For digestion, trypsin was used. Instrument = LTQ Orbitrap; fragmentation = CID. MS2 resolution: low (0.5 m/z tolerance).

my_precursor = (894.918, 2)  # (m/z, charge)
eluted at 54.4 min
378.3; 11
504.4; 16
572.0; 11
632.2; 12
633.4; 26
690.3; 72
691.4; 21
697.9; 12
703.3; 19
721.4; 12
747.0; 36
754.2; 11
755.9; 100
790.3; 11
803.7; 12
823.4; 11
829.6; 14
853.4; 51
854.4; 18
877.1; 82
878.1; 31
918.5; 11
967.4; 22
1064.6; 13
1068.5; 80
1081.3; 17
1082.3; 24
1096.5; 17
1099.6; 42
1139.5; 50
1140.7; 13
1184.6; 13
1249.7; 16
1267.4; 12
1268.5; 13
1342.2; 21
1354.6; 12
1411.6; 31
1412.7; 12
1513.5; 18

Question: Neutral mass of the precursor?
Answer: Applying (m/z − 1.00728) × 2 yields 1787.821 Da.

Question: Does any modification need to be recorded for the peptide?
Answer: The answer is no.

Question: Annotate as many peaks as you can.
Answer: 633.4 y5, 690.3 y6, 853.4 y7, 967.4 y8, 1068.5 y9, 1139.5 y10, 1354.6 y12, 1411.6 y13, 755.9 y14++, 829.6 y15++, 378.3 b3, 721.4 b7, 1099.6 b10, 1513.5 b14, 747.0 y14-H2O++, 632.2 b6-H2O, 703.3 b7-H2O, 1268.5 b12-NH3, 1267.4 y11 or b12-H2O, 691.4 y6 13C, 854.4 y7 13C, 1140.7 y10 13C, 1412.7 y13 13C

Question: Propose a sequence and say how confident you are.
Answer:
#1 MFVGSQATNYGEDLTR - 0.99